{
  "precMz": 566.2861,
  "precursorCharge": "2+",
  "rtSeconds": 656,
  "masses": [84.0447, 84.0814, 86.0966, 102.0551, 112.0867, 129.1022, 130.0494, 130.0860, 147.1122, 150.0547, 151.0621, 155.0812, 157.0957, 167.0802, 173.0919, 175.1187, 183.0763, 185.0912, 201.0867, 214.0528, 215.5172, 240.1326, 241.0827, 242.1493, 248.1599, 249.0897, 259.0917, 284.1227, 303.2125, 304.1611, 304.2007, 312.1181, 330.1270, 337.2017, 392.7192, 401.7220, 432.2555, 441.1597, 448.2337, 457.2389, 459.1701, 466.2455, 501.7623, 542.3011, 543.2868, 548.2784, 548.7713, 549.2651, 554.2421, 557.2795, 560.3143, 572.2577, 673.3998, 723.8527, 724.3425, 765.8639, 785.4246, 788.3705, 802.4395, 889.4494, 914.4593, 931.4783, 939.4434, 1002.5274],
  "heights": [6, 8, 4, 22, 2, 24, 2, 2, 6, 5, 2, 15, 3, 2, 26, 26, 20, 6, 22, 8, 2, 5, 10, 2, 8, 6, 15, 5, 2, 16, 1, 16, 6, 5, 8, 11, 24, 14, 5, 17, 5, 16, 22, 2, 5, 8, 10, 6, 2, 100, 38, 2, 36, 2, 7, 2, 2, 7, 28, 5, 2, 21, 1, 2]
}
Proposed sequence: EAEELQKER, almost certain
Modified residues: none | Molecular formula: C46H78N14O19 | Calculated mass: 1130.5568 Da | Precursor error: +0.8 ppm | Matched intensity: 78% | From protein: Eukaryotic translation initiation factor 3 subunit A (100116055, A0A7M7GFH7) | Residues: 673-681 | Order not shown by the fragments: none
Identified fragments: {"imm E-H2O": 84.0447, "imm K-NH3": 84.0814, "imm L/I": 86.0966, "a1": 102.0551, "imm R-NH3": 112.0867, "a2": 173.0919, "y1": 175.1187, "b2-H2O": 183.0763, "b2": 201.0867, "internal EE-H2O": 241.0827, "internal LQ": 242.1493, "internal EE": 259.0917, "y2": 304.1611, "b3-H2O": 312.1181, "b3": 330.1270, "y5++": 337.2017, "y6-H2O++": 392.7192, "y6++": 401.7220, "y3": 432.2555, "b4-H2O": 441.1597, "y7-H2O++": 457.2389, "b4": 459.1701, "y7++": 466.2455, "y8++": 501.7623, "y4-H2O": 542.3011, "y4-NH3": 543.2868, "b5-H2O": 554.2421, "precursor-H2O++": 557.2795, "y4": 560.3143, "b5": 572.2577, "y5": 673.3998, "y6-NH3": 785.4246, "y6": 802.4395, "y7-NH3": 914.4593, "y7": 931.4783, "b8-H2O": 939.4434, "y8": 1002.5274}

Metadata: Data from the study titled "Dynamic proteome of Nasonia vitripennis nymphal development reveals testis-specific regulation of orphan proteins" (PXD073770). The analysed material came from Nasonia vitripennis. Protease for the digest: trypsin. The instrument was Q Exactive HF.